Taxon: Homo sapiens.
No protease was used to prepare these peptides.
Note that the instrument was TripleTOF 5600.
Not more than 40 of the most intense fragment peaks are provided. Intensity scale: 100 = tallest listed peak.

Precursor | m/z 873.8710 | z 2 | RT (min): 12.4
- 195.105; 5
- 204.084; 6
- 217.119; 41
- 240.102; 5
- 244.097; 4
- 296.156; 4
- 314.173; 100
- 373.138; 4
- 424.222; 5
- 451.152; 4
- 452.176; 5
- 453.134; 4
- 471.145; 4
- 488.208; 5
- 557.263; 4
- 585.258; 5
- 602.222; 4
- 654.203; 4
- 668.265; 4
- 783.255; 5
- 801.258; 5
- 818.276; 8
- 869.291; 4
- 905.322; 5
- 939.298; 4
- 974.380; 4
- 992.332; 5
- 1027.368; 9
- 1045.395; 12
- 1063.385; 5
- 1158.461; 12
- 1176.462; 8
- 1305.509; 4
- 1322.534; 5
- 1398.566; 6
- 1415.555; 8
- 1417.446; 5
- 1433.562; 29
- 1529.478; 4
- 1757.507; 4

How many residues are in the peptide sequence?
16 residues long.

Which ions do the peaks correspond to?
y2+ +PT (217.119) | y3+ +P (314.173) | b2+ +NE (244.097) | b3+ +E (373.138) | b5+ +DN (602.222) | b7+ +SE (818.276) | b8+ +S (905.322) | b9+ +S (992.332) | b10+ +A (1063.385) | b11+ +I (1176.462) | b12+ +E (1305.509) | b13+ +Q (1433.562) | y3-H2O+ (296.156) | y4-H2O+ (424.222) | b4-NH3+ (471.145) | b7-NH3+ (801.258) | b10-H2O+ (1045.395) | b11-H2O+ (1158.461) | b13-H2O+ (1415.555)

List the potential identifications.
NEEDNSESSAIEQPPT (confidence 0.99)

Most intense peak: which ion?
m/z 314.173 is identified as y3+, representing the last 3 residues (PPT), charge 1+.

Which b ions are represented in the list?
b2, b3, b5, b7, b8, b9, b10, b11, b12 and b13.

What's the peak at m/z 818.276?
What appears at m/z 818.276 is b7+, namely the first 7 residues (NEEDNSE), charge 1+.